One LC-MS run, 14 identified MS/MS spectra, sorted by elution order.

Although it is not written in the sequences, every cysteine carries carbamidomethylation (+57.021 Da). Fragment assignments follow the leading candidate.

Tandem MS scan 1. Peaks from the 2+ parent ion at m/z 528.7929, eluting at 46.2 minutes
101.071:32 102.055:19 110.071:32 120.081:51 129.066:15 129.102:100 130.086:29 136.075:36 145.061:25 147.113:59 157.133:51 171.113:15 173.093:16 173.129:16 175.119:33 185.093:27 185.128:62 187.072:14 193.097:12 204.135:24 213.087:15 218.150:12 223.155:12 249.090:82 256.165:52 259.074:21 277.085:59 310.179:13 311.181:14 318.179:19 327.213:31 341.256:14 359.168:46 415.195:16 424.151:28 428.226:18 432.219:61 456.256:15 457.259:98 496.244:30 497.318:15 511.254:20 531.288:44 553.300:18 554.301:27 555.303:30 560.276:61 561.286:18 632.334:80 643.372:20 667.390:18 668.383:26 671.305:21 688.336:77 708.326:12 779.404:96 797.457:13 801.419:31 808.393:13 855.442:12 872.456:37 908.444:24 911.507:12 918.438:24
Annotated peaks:
175.119	y1 +R
432.219	y3 +EQ
560.276	y5 +GA
688.336	y6 +Q
801.419	y7 +I
872.456	y8 +A
185.128	b2 +LA
256.165	b3 +A
415.195	y3-NH3
671.305	y6-NH3
157.133	a2
101.071	imm(Q)
102.055	imm(E)
Plausible peptides:
1. LAAIQGAEQR, 0.99
Likely co-fragmented peptide: M[+15.9949]EFTVNNGK/2 at m/z 528.25, with y1 147.113, y2 204.135, b2 277.085, y3 318.179, b3 424.151, y5 531.288, y6 632.334, y7 779.404, y8 908.444

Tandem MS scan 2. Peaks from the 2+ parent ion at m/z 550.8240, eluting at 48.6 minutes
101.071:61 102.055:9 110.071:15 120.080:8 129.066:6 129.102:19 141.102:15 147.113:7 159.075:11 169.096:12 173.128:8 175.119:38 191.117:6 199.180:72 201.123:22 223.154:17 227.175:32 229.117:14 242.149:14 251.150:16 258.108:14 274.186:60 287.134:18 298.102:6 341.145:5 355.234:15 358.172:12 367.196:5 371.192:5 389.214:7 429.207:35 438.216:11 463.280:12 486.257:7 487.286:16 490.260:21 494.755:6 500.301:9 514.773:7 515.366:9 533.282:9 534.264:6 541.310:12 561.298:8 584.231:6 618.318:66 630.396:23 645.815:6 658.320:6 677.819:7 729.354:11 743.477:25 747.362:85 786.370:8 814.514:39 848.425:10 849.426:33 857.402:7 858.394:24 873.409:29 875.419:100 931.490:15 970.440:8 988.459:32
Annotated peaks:
175.119	y1 +R
515.366	y4 +VIK
630.396	y5 +D
743.477	y6 +L
814.514	y7 +A
500.301	y9 2+ +GQ
159.075	b2 +TG
287.134	b3 +Q
358.172	b4 +A
463.280	y8-NH3 2+
341.145	b4-NH3
101.071	imm(Q)
Plausible peptides:
1. TGQALDVIKR, 0.99
Likely co-fragmented peptide: ILQEGATDVR/2 at m/z 551.30, with b2 227.175, y2 274.186, b3 355.234, y3 389.214, y4 490.260, y5 561.298, y6 618.318, y7 747.362, y8 875.419

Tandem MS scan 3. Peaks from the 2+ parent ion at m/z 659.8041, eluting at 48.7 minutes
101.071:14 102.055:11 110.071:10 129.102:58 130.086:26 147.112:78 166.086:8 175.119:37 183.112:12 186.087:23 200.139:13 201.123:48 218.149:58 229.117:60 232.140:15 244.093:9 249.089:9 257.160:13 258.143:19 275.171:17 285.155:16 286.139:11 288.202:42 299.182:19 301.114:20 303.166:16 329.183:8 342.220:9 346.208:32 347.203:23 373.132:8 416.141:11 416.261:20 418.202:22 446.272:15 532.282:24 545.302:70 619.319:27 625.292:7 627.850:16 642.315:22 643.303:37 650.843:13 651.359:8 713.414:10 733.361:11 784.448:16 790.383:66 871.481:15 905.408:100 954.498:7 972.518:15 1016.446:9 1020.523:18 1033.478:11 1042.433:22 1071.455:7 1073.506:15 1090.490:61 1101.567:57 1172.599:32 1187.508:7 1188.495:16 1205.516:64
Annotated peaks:
147.112	y1 +K
275.171	y2 +Q
346.208	y3 +A
532.282	y4 +W
619.319	y5 +S
733.361	y6 +N
790.383	y7 +G
905.408	y8 +D
1090.490	y10 +GQ
1205.516	y11 +D
229.117	b2 +ID
286.139	b3 +G
129.102	y1-H2O
130.086	y1-NH3
257.160	y2-H2O
329.183	y3-NH3
1016.446	y9-NH3
1187.508	y11-H2O
1188.495	y11-NH3
201.123	a2
258.143	a3
186.087	internal GQ
244.093	internal QD
301.114	internal DGQ
416.141	internal DGQD
101.071	imm(Q)
Plausible peptides:
1. IDGQDGNSWAQK, 0.99

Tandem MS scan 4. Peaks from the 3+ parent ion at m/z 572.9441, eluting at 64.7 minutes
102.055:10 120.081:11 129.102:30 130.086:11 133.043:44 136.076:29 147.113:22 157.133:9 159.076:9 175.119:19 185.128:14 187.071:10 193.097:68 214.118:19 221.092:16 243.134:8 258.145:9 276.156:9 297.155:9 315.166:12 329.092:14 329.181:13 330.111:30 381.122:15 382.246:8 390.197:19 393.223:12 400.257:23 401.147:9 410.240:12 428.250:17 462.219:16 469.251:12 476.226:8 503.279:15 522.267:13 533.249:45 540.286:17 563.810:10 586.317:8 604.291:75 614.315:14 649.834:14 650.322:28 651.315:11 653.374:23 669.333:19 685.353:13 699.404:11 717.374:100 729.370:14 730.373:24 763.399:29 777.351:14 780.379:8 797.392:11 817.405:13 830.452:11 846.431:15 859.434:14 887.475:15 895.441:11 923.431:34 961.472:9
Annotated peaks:
147.113	y1 +K
276.156	y2 +E
895.441	y7
614.315	y10 2+ +FGK
649.834	y11 2+ +A
685.353	y12 2+ +A
129.102	y1-H2O
130.086	y1-NH3
258.145	y2-H2O
330.111	b3-H2O
401.147	b4-H2O
777.351	b14-NH3 2+
102.055	a1
120.081	imm(F)
136.076	imm(Y)
Plausible peptides:
1. EAM[+15.9949]AAFGKDEVYLEK, 0.90
Likely co-fragmented peptide: VGTGIIAGGPM[+15.9949]R/2 at m/z 572.81, with y1 175.119, b4 315.166, b5 428.250, y4 476.226, y5 533.249, y6 604.291, y7 717.374, y8 830.452, y9 887.475

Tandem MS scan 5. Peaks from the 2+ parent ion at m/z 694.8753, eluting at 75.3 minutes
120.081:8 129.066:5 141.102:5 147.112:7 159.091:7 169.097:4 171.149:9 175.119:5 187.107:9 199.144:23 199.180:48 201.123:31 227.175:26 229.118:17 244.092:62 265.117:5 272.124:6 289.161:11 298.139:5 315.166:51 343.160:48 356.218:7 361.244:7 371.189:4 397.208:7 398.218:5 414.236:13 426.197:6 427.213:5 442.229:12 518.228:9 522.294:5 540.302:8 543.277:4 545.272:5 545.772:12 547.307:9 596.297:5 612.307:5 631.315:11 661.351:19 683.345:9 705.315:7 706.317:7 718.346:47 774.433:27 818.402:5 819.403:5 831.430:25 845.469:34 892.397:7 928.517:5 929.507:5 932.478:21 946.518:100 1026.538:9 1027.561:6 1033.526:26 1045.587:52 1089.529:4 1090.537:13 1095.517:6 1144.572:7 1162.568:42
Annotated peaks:
175.119	y1 +R
289.161	y2 +N
518.228	y4 +ND
631.315	y5 +I
718.346	y6 +S
831.430	y7 +I
932.478	y8 +T
1033.526	y9 +T
1162.568	y10 +E
227.175	b2 +LI
356.218	b3 +E
540.302	b5-H2O
199.180	a2
315.166	internal SIN
343.160	internal IND
Plausible peptides:
1. LIETTISINDNR, 0.99

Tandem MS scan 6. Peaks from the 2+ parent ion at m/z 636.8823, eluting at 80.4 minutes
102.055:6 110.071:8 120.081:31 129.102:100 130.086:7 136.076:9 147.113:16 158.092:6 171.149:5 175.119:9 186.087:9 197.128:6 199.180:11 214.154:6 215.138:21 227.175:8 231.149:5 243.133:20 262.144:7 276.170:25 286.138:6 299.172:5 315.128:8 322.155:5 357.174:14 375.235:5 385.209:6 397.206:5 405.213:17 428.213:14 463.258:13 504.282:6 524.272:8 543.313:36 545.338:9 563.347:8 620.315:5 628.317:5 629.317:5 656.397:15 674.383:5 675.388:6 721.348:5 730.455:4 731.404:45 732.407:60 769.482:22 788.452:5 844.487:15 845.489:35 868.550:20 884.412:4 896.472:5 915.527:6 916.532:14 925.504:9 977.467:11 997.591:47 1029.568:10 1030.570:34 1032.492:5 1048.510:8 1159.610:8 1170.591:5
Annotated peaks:
147.113	y1 +K
543.313	y5
656.397	y6 +L
769.482	y7 +I
868.550	y8 +V
997.591	y9 +E
563.347	y10 2+ +K
276.170	b2 +FK
405.213	b3 +E
504.282	b4 +V
730.455	b6 +IL
129.102	y1-H2O
130.086	y1-NH3
397.206	internal PLAD
102.055	imm(E)
120.081	imm(F)
Plausible peptides:
1. FKEVILPLADK, 0.99
Likely co-fragmented peptide: IENALGEAVLSR/2 at m/z 636.35, with y1 175.119, b2 243.133, b3 357.174, y3 375.235, b4 428.213, y5 545.338, y6 674.383, y7 731.404, y8 844.487, y9 915.527, y10 1029.568

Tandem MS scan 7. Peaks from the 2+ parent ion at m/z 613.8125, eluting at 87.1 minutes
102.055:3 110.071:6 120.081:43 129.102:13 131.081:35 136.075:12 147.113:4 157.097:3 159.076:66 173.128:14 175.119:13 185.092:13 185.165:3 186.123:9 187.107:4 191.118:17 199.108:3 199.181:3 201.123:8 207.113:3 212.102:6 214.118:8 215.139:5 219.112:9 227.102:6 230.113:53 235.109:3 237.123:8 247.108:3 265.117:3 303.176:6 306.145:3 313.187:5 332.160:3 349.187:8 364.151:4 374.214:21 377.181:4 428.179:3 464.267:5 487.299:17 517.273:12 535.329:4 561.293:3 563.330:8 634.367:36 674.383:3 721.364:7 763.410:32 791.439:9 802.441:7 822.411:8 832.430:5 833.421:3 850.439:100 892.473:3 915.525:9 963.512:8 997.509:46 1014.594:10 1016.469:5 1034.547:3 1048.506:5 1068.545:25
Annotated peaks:
175.119	y1 +R
303.176	y2 +Q
374.214	y3 +A
487.299	y4 +L
634.367	y5 +F
763.410	y6 +E
850.439	y7 +S
997.509	y8 +F
1068.545	y9 +A
159.076	b2 +SA
230.113	b3 +A
377.181	b4 +F
832.430	y7-H2O
833.421	y7-NH3
561.293	y10-H2O 2+
212.102	b3-H2O
131.081	a2
349.187	a4
191.118	internal AF-CO
207.113	internal FS-CO
219.112	internal AF
235.109	internal FS
306.145	internal AFS
364.151	internal FSE
102.055	imm(E)
120.081	imm(F)
Plausible peptides:
1. SAAFSEFLAQR, 0.99
Likely co-fragmented peptide: NVVLQLTGVER/2 at m/z 614.36, with b2 214.118, b3 313.187, y6 674.383, y7 802.441, y8 915.525, y9 1014.594

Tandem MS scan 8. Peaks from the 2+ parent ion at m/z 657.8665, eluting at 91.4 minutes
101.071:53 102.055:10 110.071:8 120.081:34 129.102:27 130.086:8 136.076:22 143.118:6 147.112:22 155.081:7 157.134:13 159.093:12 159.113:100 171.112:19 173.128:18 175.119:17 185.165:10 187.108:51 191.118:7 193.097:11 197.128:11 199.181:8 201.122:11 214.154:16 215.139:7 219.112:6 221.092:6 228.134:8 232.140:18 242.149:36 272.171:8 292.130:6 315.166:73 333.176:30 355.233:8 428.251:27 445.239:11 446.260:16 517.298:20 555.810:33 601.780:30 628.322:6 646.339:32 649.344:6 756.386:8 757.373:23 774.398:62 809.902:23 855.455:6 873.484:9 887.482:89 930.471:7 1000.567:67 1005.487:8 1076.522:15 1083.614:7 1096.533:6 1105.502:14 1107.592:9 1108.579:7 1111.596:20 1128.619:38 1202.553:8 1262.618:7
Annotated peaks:
147.112	y1 +K
333.176	y3 +GE
446.260	y4 +L
517.298	y5 +A
646.339	y6 +E
774.398	y7 +Q
887.482	y8 +L
1000.567	y9 +L
1128.619	y10 +Q
187.108	b2 +SV
315.166	b3 +Q
428.251	b4 +L
129.102	y1-H2O
130.086	y1-NH3
756.386	y7-H2O
757.373	y7-NH3
1111.596	y10-NH3
555.810	y10-H2O 2+
159.113	a2
143.118	internal LG-CO
171.112	internal LG
214.154	internal QL-CO
228.134	internal VQ
242.149	internal QL
355.233	internal QLL
101.071	imm(Q)
102.055	imm(E)
Plausible peptides:
1. SVQLLQEALGEK, 0.99

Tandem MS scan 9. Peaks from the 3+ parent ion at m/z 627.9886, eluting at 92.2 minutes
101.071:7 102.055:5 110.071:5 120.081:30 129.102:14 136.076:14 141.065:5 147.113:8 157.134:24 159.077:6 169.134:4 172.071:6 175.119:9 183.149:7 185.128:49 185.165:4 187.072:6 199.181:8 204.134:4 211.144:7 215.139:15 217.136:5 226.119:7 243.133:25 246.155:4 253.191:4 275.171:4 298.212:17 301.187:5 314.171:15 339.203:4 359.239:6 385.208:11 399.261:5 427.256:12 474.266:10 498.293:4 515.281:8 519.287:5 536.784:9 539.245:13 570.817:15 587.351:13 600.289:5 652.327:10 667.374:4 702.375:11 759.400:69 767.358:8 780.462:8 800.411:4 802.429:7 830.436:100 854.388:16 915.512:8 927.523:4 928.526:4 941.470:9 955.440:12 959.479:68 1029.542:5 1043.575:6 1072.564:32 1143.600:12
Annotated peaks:
147.113	y1 +K
539.245	y5
652.327	y6 +L
767.358	y7 +D
854.388	y8 +S
955.440	y9 +T
211.144	b2 +LP
780.462	b8
927.523	b9 +F
129.102	y1-H2O
183.149	a2
102.055	imm(E)
120.081	imm(F)
136.076	imm(Y)
928.526	b9 iso1
Plausible peptides:
1. LPGKLEAAFTSDLGGYDK, 0.90
Likely co-fragmented peptide: LALEAGDIDIAR/2 at m/z 628.84, with y1 175.119, b2 185.128, y2 246.155, b3 298.212, y3 359.239, b4 427.256, y4 474.266, b5 498.293, y5 587.351, y6 702.375, y7 759.400, y8 830.436, y9 959.479, y10 1072.564, y11 1143.600

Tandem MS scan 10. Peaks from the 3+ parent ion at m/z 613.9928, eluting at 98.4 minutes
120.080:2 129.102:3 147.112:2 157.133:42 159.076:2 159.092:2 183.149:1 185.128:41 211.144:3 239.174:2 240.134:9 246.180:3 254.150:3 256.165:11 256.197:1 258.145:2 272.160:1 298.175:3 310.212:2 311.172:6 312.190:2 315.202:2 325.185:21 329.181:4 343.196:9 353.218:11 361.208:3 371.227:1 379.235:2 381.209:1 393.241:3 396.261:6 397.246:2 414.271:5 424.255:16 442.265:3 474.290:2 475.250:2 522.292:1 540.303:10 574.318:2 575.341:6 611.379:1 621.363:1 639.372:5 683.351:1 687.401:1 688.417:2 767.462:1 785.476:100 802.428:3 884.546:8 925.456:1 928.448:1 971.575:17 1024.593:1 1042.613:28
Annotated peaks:
147.112	y1 +K
475.250	y5
574.318	y6 +V
687.401	y7 +L
802.428	y8 +D
683.351	b6
925.456	b8 +QN
129.102	y1-H2O
240.134	b5-H2O 2+
159.092	imm(W)
Plausible peptides:
1. DGKPVWQNLDLVAAEGK, 0.90
Likely co-fragmented peptide: ALASVPITLDVK/2 at m/z 613.87, with b2 185.128, y2 246.180, b3 256.165, b4 343.196, y3 361.208, b5 442.265, y4 474.290, y5 575.341, y7 785.476, y8 884.546, y9 971.575, y10 1042.613

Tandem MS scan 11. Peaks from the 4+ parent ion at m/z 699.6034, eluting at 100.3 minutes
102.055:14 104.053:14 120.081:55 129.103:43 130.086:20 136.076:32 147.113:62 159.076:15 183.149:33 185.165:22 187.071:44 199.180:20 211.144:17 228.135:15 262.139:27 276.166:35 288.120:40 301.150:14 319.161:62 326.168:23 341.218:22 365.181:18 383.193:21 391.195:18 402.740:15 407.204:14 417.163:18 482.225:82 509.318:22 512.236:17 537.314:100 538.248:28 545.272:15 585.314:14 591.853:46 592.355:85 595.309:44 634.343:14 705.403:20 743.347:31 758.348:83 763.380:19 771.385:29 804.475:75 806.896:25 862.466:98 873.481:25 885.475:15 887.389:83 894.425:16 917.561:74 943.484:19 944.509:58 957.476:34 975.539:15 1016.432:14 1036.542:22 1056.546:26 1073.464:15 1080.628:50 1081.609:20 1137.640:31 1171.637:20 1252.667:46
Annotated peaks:
743.347	y7
957.476	y9 +TL
1056.546	y10 +V
585.314	y11 2+ +I
771.385	y15 2+
806.896	y16 2+ +A
301.150	b4
1036.542	b11
102.055	imm(E)
120.081	imm(F)
Plausible peptides:
1. GGSVIGEHSVLFAGEGEIVTLSHSAADR, 0.90

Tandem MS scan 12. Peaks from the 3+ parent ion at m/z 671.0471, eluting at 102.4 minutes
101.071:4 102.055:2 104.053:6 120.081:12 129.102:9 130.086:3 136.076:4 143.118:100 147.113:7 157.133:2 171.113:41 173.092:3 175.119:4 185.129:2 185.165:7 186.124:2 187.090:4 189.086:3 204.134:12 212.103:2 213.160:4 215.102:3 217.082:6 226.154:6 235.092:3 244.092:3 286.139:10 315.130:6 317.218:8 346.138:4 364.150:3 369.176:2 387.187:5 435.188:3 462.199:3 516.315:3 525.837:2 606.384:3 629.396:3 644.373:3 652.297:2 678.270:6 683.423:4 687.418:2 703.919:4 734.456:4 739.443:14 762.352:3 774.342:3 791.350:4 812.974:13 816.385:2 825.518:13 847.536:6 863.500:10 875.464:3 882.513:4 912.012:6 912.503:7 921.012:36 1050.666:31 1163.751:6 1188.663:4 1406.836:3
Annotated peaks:
147.113	y1 +K
204.134	y2 +G
317.218	y3 +I
516.315	y5 +AQ
629.396	y6 +L
825.518	y8 +PV
1050.666	y10 +PK
525.837	y10 2+
1163.751	y11 +L
1406.836	y13 +NE
703.919	y13 2+
739.443	y14 2+ +A
812.974	y15 2+ +F
863.500	y16 2+ +T
921.012	y17 2+ +D
171.113	b2 +AV
286.139	b3 +D
387.187	b4 +T
129.102	y1-H2O
130.086	y1-NH3
186.124	y2-H2O
912.012	y17-H2O 2+
912.503	y17-NH3 2+
369.176	b4-H2O
143.118	a2
157.133	internal LA-CO
185.129	internal LA
185.165	internal VL-CO
189.086	internal DT-CO
213.160	internal VL
215.102	internal VD
217.082	internal DT
226.154	internal PK
244.092	internal NE
315.130	internal ANE
346.138	internal DTF-H2O
364.150	internal DTF
435.188	internal DTFA
462.199	internal FANE
101.071	imm(Q)
102.055	imm(E)
120.081	imm(F)
Plausible peptides:
1. AVDTFANELPKPVLAQIGK, 0.99

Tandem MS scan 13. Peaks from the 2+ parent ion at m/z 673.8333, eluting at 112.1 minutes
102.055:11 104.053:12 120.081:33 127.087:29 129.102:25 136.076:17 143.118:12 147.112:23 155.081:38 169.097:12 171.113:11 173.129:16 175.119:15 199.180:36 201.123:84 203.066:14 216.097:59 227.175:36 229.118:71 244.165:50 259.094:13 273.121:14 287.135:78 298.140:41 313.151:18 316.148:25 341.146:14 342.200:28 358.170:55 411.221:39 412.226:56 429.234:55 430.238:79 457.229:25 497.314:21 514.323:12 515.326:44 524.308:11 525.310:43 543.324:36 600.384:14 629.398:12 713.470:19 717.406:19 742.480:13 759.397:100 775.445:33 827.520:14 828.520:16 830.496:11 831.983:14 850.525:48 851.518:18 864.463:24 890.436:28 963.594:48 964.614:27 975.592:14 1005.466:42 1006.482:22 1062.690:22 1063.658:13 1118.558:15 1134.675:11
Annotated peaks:
175.119	y1 +R
759.397	y7
890.436	y8 +M
1005.466	y9 +D
1118.558	y10 +L
229.118	b2 +DL
342.200	b3 +L
457.229	b4 +D
201.123	a2
429.234	a4
102.055	imm(E)
104.053	imm(M)
Plausible peptides:
1. DLLDMPESITGR, 0.90

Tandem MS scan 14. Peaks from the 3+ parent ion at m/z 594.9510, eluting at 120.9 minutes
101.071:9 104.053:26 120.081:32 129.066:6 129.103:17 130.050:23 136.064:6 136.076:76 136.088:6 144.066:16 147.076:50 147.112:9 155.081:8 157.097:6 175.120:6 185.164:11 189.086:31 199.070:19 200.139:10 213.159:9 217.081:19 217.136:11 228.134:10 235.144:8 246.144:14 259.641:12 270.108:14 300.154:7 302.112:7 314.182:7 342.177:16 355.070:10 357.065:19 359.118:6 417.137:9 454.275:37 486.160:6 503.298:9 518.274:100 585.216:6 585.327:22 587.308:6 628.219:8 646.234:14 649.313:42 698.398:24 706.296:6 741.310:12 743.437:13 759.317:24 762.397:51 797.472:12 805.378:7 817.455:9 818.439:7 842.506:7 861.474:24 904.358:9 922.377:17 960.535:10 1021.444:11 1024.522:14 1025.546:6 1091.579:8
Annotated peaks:
518.274	y4
259.641	y4 2+
649.313	y5 +M
762.397	y6 +L
861.474	y7 +V
1024.522	y8 +Y
217.081	b2 +DT
646.234	b7
759.317	b8 +L
922.377	b9 +Y
1021.444	b10 +V
454.275	y4-CH4SO
698.398	y6-CH4SO
797.472	y7-CH4SO
960.535	y8-CH4SO
199.070	b2-H2O
270.108	b3-H2O
628.219	b7-H2O
741.310	b8-H2O
904.358	b9-H2O
189.086	a2
101.071	internal AG-CO
129.066	internal AG
185.164	internal VL-CO
213.159	internal VL
300.154	internal DAL
359.118	internal AGDD
104.053	imm(M)
136.076	imm(Y)
Plausible peptides:
1. DTAGDDALYVLMPM[+15.9949]RV, 0.90

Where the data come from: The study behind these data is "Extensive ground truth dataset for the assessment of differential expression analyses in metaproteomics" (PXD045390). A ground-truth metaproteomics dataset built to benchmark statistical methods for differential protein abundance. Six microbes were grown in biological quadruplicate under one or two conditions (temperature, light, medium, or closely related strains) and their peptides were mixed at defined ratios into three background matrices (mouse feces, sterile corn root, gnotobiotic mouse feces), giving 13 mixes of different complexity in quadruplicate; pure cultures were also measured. Enzyme used for proteolysis: trypsin. The mass spectrometer used was Orbitrap Exploris 480, with HCD as the fragmentation method.